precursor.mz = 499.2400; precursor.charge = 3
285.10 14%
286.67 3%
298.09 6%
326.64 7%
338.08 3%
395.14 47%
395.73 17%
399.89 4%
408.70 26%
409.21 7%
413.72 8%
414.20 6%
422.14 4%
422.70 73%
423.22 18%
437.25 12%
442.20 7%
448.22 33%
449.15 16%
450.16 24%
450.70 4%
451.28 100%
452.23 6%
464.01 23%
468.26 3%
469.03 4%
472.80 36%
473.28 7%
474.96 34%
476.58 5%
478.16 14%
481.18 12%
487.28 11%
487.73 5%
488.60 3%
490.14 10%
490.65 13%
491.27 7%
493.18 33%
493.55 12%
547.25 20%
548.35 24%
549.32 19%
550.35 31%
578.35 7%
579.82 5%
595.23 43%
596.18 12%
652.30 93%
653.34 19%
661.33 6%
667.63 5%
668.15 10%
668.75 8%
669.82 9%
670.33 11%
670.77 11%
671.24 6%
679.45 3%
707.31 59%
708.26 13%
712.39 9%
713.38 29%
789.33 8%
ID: (tmtpro)-WSEHGPC(cam)YR - 99%
Modifications: a TMTpro tag on the N-terminus and carbamidomethylation on C7
Elemental formula: C60[13C]7H95N17[15N]2O18S
Calculated mass: 1494.6999 Da
Precursor mass error: -1.1 ppm
Cleavages seen: 6 of 8
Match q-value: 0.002
Neutral mass: 1494.698 Da
Termini: one end was not made by the enzyme
Peak identities:
  298.09 y4 2+
  326.64 y5 2+
  338.08 y2
  395.14 y6 2+
  413.72 b4-H2O 2+
  422.70 b4 2+
  451.28 b5 2+
  481.18 y3-NH3
  493.18 parent-H2O 3+
  550.35 a2
  578.35 b2
  579.82 b7 2+
  595.23 y4
  596.18 y4 M+1
  652.30 y5
  653.34 y5 M+1
  661.33 b8 2+
  707.31 b3
  708.26 b3 M+1
  789.33 y6

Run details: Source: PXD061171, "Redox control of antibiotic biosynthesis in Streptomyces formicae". The biological source of the sample is Streptomyces formicae. Experimental condition: material: whole-cell biomass; medium: SFM agar; time: 5 days growth. Protein digestion was performed with trypsin. The measurements used Orbitrap Eclipse as the mass spectrometer and CID for fragmentation. Fragment masses are of low resolution, good to about 0.5 m/z.